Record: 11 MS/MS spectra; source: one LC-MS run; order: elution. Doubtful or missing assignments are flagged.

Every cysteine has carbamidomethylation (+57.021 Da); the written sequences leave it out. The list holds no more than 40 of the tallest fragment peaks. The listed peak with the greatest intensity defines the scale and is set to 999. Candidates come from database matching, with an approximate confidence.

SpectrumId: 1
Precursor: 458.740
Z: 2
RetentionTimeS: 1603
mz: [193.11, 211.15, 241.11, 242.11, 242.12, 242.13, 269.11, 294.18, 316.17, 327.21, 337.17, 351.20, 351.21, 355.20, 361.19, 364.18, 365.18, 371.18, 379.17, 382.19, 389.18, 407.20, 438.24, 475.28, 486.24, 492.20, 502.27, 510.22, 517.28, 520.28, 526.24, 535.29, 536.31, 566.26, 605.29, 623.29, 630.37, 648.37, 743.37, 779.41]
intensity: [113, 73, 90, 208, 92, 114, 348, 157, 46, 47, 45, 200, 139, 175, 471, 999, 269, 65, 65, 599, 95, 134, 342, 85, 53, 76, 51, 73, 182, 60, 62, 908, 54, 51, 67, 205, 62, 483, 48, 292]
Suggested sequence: HMLPSGFK
Conf.: 99%
Modified residues: none
Measured neutral mass: 915.465 Da
Explained peaks:
364.18  b3-H2O
535.29  y5
382.19  b3
648.37  y6
269.11  b2
438.24  y4
779.41  y7
242.11  internal-PSG
623.29  b6
351.20  y3
517.28  y5-H2O
355.20  internal-LPSG
294.18  y2
389.18  internal-PSGF
241.11  a2
605.29  b6-H2O
630.37  y6-H2O
316.17  y6-NH3++

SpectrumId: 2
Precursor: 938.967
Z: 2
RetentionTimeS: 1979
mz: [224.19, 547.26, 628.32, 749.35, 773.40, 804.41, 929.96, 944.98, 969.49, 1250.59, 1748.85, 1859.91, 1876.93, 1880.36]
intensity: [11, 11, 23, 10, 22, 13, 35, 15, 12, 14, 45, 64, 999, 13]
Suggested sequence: KGQTCVVHYVGSLTDGR
Conf.: 60%
Measured neutral mass: 1875.919 Da
Explained peaks:
1876.93  p
1748.85  y16
929.96  p-H2O++
773.40  b7
804.41  y8

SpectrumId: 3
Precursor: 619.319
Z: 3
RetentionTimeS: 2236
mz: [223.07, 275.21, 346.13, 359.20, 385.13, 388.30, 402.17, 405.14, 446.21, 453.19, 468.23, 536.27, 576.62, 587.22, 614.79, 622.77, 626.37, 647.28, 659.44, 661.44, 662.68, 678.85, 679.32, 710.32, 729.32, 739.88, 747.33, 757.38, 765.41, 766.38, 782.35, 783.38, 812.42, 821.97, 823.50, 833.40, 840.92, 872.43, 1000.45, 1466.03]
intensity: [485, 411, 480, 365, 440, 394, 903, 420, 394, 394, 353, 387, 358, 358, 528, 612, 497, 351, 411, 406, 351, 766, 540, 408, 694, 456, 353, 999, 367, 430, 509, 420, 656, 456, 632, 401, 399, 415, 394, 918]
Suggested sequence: LTQSADMASEYAVTLKK
Conf.: 90%
Modified residues: none
Measured neutral mass: 1854.935 Da
Explained peaks:
757.38  y14++
729.32  b7-H2O
812.42  y15-H2O++
405.14  internal-SADM
275.21  y2
659.44  y6
388.30  y3
747.33  b7

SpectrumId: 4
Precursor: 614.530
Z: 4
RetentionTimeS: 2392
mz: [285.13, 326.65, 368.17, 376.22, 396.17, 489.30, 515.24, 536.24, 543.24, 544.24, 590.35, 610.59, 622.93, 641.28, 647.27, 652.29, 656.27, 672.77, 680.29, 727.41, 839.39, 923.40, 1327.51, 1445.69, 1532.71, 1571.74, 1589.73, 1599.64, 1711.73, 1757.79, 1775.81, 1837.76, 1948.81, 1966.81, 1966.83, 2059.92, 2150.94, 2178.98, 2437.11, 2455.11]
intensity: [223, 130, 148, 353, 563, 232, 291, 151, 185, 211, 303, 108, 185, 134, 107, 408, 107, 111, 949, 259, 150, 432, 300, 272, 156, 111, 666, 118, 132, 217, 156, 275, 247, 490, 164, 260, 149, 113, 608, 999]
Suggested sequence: (-17.03)-QFHFHWGSSDDKGSEHTIAGTK
Conf.: 99%
Modified residues: cyclisation to pyroglutamate on the N-terminus
Measured neutral mass: 2454.091 Da
Explained peaks:
2455.11  p
680.29  b5
1589.73  y16
396.17  b3
1966.81  b17
923.40  b7
652.29  a5
376.22  y4
590.35  y6
1327.51  b11
515.24  a4
1445.69  y14
2059.92  y19
727.41  y7
1948.81  b17-H2O
489.30  y5
285.13  internal-FH
1757.79  y17-H2O
543.24  b4
1532.71  y15
1775.81  y17
2150.94  b19
368.17  a3
1599.64  b14
2178.98  y20-H2O
1571.74  y16-H2O
656.27  b17+++

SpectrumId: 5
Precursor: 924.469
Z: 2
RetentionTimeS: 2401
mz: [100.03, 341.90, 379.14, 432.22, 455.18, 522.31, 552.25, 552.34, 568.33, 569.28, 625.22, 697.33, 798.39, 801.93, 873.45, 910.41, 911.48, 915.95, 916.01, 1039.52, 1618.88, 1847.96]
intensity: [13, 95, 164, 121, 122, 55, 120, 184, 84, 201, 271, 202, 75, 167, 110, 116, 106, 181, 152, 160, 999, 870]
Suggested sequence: DNPQLLQQITQHQER
Conf.: 99%
Modified residues: none
Measured neutral mass: 1846.923 Da
Explained peaks:
1618.88  y13
697.33  y5
569.28  y4
915.95  p-NH3++
1039.52  y8
455.18  b4
432.22  y3
552.25  y4-NH3
911.48  y7
798.39  y6

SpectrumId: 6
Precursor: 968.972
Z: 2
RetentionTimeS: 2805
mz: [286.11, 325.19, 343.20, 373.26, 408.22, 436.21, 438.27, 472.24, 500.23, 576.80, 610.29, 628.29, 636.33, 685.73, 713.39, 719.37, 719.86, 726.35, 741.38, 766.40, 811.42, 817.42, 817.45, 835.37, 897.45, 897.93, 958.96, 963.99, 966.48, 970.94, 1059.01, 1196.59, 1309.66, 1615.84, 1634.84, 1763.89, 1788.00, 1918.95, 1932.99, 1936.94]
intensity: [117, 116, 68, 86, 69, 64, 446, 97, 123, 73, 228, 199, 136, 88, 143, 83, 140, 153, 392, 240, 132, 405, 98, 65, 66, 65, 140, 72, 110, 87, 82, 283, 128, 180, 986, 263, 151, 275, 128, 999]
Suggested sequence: SSEPVQLTEAETEYVVR
Conf.: 90%
Modified residues: none
Measured neutral mass: 1935.929 Da
Explained peaks:
1936.94  p
438.27  internal-PVQL
817.42  y14++
741.38  b7
1196.59  y10
766.40  y6
610.29  b6-H2O
628.29  b6
1615.84  y14-H2O
1309.66  y11
500.23  b5
286.11  b3-H2O
325.19  internal-PVQ
966.48  y8
472.24  a5
373.26  y3
719.37  y12++

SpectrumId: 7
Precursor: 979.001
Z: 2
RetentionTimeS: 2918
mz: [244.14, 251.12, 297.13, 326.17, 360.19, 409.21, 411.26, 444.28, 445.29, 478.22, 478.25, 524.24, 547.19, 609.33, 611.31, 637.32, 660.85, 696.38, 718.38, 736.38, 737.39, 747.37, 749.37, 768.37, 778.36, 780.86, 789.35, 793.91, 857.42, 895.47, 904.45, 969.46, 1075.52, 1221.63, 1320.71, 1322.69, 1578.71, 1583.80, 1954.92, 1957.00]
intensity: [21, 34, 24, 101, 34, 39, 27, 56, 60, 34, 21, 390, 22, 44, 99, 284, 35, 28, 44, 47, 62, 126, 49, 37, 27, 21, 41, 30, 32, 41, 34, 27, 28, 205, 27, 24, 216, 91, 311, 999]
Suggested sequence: (-17.03)-QSPIDIVPTQAQHDPSLK
Conf.: 90%
Modified residues: cyclisation to pyroglutamate on the N-terminus
Measured neutral mass: 1955.987 Da
Explained peaks:
1957.00  p
524.24  b5
637.32  b6
1221.63  y11
326.17  internal-PID
611.31  y11++
444.28  y4
736.38  b7
718.38  b7-H2O
609.33  a6
895.47  y8
409.21  b4
660.85  y12++
696.38  y6
1320.71  y12
411.26  internal-IVPT

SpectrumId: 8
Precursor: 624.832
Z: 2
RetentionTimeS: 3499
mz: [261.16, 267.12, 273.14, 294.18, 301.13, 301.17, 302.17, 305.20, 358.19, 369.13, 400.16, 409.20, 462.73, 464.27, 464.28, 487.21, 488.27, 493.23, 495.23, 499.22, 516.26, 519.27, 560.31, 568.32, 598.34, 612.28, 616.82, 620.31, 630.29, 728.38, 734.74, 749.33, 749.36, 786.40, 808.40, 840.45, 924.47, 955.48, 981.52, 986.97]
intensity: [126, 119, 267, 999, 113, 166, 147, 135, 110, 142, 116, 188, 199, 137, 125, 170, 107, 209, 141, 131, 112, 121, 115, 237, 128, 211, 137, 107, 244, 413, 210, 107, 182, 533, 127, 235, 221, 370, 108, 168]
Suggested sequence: (+42.01)-AVLHYTLDFK
Conf.: 90%
Modified residues: acetylation on the N-terminus
Measured neutral mass: 1247.649 Da
Explained peaks:
294.18  y2
786.40  y6
955.48  b8
568.32  y9++
840.45  b7
493.23  internal-YTLD
409.20  y3

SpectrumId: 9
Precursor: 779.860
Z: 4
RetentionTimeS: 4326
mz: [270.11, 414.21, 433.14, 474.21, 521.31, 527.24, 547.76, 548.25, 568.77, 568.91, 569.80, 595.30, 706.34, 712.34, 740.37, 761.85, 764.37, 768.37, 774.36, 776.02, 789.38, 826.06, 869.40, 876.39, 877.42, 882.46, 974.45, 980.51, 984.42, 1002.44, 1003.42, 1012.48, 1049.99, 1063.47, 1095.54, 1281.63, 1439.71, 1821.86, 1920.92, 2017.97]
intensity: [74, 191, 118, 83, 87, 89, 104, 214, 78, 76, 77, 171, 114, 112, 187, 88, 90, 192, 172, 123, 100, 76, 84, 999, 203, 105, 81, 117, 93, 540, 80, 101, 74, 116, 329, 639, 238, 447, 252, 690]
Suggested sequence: IHYVEMGDGPPVLLCHGFPESWFSWR
Conf.: 90%
Modified residues: only the fixed ones
Measured neutral mass: 3115.411 Da
Explained peaks:
2017.97  y16
1002.44  b9
1821.86  y14
1920.92  y15
414.21  b3
595.30  y4
433.14  internal-EMGD
547.76  y8++
984.42  b9-H2O
764.37  y5-NH3
974.45  a9
270.11  internal-DGP

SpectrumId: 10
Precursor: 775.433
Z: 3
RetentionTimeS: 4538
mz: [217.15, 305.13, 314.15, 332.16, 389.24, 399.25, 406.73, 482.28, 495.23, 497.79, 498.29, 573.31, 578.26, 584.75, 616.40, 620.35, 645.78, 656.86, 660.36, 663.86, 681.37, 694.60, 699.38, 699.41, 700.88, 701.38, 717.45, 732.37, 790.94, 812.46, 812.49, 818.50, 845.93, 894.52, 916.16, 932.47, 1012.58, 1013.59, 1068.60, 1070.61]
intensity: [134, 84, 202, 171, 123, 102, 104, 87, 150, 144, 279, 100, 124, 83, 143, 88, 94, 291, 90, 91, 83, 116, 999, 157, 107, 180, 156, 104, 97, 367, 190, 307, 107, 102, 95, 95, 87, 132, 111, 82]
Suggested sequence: HYTLALLLSPFSYTTTAVVVK
Conf.: 90%
Modified residues: none
Measured neutral mass: 2323.277 Da
Explained peaks:
699.38  b6
812.46  b7
818.50  y8
656.86  y12++
717.45  y7
495.23  internal-PFSY
497.79  b9-H2O++
616.40  y6
1068.60  y10
845.93  b15-H2O++
406.73  b7++
482.28  y9-H2O++
1012.58  b9
681.37  b6-H2O

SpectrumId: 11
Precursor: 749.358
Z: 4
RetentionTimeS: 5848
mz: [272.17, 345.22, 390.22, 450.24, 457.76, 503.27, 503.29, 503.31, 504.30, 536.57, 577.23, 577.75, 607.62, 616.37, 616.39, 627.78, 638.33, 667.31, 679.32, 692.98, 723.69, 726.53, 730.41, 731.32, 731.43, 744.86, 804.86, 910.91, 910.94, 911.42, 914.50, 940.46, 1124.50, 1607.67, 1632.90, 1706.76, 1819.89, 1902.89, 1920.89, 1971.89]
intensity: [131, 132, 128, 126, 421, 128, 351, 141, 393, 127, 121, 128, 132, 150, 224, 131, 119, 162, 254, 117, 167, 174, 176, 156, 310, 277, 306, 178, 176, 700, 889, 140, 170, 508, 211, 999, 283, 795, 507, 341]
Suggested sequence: HNHGFMWNEHLGFVLTCPSNLGTGLR
Conf.: 90%
Modified residues: only the fixed ones
Measured neutral mass: 2993.403 Da
Explained peaks:
1706.76  b14
914.50  y9
1902.89  b16-H2O
1607.67  b13
1920.89  b16
457.76  y9++
503.29  y5
744.86  p-H2O++++
730.41  y7
1124.50  b19-NH3++
616.37  y6
345.22  y3
536.57  b13+++
577.23  b9++

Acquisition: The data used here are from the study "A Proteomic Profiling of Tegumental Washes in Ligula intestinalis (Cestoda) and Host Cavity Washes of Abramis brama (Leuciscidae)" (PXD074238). The study characterises the host–parasite interface between Ligula intestinalis plerocercoids and their fish host, the common bream. Proteomes of tegumental washes from the parasite surface and of body cavity washes from infected and uninfected bream were compared, with each sample run in duplicate. Recorded for this sample: extract: PBS wash with protease inhibitors. The protease used was trypsin. Measurements were performed with timsTOF Pro as the instrument.